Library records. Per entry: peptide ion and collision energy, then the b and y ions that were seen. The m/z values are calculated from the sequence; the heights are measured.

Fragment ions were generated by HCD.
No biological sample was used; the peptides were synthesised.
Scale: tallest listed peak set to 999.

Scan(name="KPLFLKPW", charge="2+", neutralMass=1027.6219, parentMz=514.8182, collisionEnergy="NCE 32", mz_array=np.array([205.097, 226.155, 302.150, 339.239, 402.244, 412.773, 430.245, 450.771, 486.307, 543.329, 599.392, 690.397, 727.487, 803.481, 900.534]), intensity_array=np.array([60, 160, 999, 110, 30, 90, 180, 360, 140, 80, 589, 280, 210, 190, 250]), assignment=["y1", "b2", "y2", "b3", "y6^2", "b7^2", "y3", "y7^2", "b4", "y4", "b5", "y5", "b6", "y6", "y7"])

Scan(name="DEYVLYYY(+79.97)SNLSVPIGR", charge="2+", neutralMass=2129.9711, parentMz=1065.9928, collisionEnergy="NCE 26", mz_array=np.array([175.119, 232.140, 245.077, 408.140, 442.277, 507.209, 541.346, 620.293, 628.378, 741.462, 855.505, 942.537, 1348.630, 1503.608, 1511.693, 1624.777]), intensity_array=np.array([30, 30, 100, 340, 999, 190, 100, 100, 180, 60, 60, 60, 200, 130, 270, 170]), assignment=["y1", "y2", "b2", "b3", "y4", "b4", "y5", "b5", "y6", "y7", "y8", "y9", "y11", "b11", "y12", "y13"])

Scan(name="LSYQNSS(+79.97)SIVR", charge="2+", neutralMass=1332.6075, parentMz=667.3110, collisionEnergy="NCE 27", mz_array=np.array([175.119, 201.123, 274.187, 364.187, 387.271, 485.721, 492.245, 567.253, 606.288, 610.769, 641.302, 728.334, 842.377, 970.435, 1133.499, 1220.531]), intensity_array=np.array([290, 220, 180, 50, 90, 160, 120, 480, 60, 120, 130, 390, 999, 70, 260, 220]), assignment=["y1", "b2", "y2", "b3", "y3", "y8^2", "b4", "y9^2", "b5", "y10^2", "y5", "y6", "y7", "y8", "y9", "y10"])

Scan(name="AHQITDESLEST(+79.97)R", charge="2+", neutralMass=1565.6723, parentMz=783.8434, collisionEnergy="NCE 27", mz_array=np.array([175.119, 209.103, 337.162, 443.165, 450.246, 551.294, 748.325, 901.366, 1016.393, 1117.441, 1230.525, 1358.583]), intensity_array=np.array([170, 999, 609, 50, 170, 60, 170, 110, 100, 370, 330, 210]), assignment=["y1", "b2", "b3", "y3", "b4", "b5", "y12^2", "y7", "y8", "y9", "y10", "y11"])

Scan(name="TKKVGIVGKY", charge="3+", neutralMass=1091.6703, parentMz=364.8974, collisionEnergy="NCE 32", mz_array=np.array([182.081, 230.150, 233.637, 310.176, 314.213, 358.245, 367.198, 432.271, 456.305, 457.313, 466.266, 496.319, 514.335, 579.350, 627.419, 636.372, 726.487, 735.440, 863.535]), intensity_array=np.array([407, 240, 92, 481, 55, 55, 999, 74, 37, 92, 629, 166, 204, 19, 148, 166, 37, 130, 55]), assignment=["y1", "b2", "y4^2", "y2", "b6^2", "b3", "y3", "y8^2", "b9^2", "b4", "y4", "y9^2", "b5", "y5", "b6", "y6", "b7", "y7", "y8"])

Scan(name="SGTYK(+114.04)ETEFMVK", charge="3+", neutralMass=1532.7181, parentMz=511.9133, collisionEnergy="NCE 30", mz_array=np.array([145.061, 147.113, 246.108, 246.181, 262.649, 326.158, 377.222, 377.694, 409.172, 441.204, 524.290, 563.284, 644.816, 651.310, 653.333, 695.340, 723.850, 754.380, 780.352, 883.423, 1125.561]), intensity_array=np.array([230, 340, 150, 280, 40, 20, 210, 40, 30, 20, 579, 200, 210, 80, 999, 130, 40, 490, 60, 310, 70]), assignment=["b2", "y1", "b3", "y2", "y4^2", "b5^2", "y3", "y6^2", "b4", "b7^2", "y4", "y8^2", "y9^2", "b5", "y5", "y10^2", "y11^2", "y6", "b6", "y7", "y8"])

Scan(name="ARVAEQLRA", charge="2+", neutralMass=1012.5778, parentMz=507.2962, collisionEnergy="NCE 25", mz_array=np.array([228.146, 246.156, 327.214, 328.180, 359.240, 398.251, 462.772, 471.778, 487.299, 527.294, 616.341, 655.352, 687.378, 768.436, 786.447]), intensity_array=np.array([60, 20, 20, 20, 20, 10, 240, 999, 150, 150, 30, 60, 60, 30, 120]), assignment=["b2", "y2", "b3", "b6^2", "y3", "b4", "b8^2", "y8^2", "y4", "b5", "y5", "b6", "y6", "b7", "y7"])

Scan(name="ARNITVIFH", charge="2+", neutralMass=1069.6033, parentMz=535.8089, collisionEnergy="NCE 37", mz_array=np.array([156.077, 228.146, 278.664, 303.145, 342.188, 416.229, 455.272, 556.320, 655.389, 768.473, 843.472, 915.541]), intensity_array=np.array([999, 20, 10, 150, 20, 20, 10, 70, 320, 240, 10, 100]), assignment=["y1", "b2", "b5^2", "y2", "b3", "y3", "b4", "b5", "b6", "b7", "y7", "b8"])

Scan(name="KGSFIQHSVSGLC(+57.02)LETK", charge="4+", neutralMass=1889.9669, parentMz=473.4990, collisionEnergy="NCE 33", mz_array=np.array([147.113, 186.124, 245.647, 248.160, 273.156, 325.663, 377.203, 399.716, 420.224, 443.233, 490.287, 492.767, 533.308, 536.283, 547.282, 564.793, 621.336, 650.318, 661.367, 701.351, 798.426, 820.423, 885.458, 1128.580]), intensity_array=np.array([423, 71, 35, 999, 24, 176, 364, 306, 165, 858, 987, 176, 117, 223, 94, 858, 153, 975, 247, 24, 141, 24, 106, 59]), assignment=["y1", "b2", "y4^2", "y2", "b3", "y5^2", "y3", "b7^2", "b4", "b8^2", "y4", "b9^2", "b5", "b10^2", "y10^2", "b11^2", "b12^2", "y5", "b6", "b13^2", "b7", "y7", "b8", "b11"])

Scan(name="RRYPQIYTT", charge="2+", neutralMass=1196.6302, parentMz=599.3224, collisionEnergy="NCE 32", mz_array=np.array([120.066, 221.113, 287.166, 313.210, 351.196, 384.177, 407.738, 476.273, 489.269, 539.793, 573.326, 701.384, 722.372, 814.468, 885.435, 977.532, 1041.536]), intensity_array=np.array([155, 551, 103, 190, 517, 86, 551, 207, 999, 740, 103, 103, 172, 121, 103, 121, 69]), assignment=["y1", "y2", "b4^2", "b2", "b5^2", "y3", "b6^2", "b3", "b7^2", "b8^2", "b4", "b5", "y6", "b6", "y7", "b7", "y8"])

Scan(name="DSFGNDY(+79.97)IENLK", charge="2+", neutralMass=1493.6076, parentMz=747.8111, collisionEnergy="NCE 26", mz_array=np.array([147.113, 203.066, 260.197, 350.135, 374.240, 407.156, 503.282, 521.199, 544.737, 573.247, 616.366, 636.226, 646.782, 690.298, 859.396, 879.256, 974.423, 1088.466, 1145.487, 1292.556, 1348.509]), intensity_array=np.array([160, 110, 120, 60, 130, 110, 250, 30, 80, 110, 200, 30, 999, 60, 320, 20, 380, 320, 929, 60, 30]), assignment=["y1", "b2", "y2", "b3", "y3", "b4", "y4", "b5", "y8^2", "y9^2", "y5", "b6", "y10^2", "y11^2", "y6", "b7", "y7", "y8", "y9", "y10", "b11"])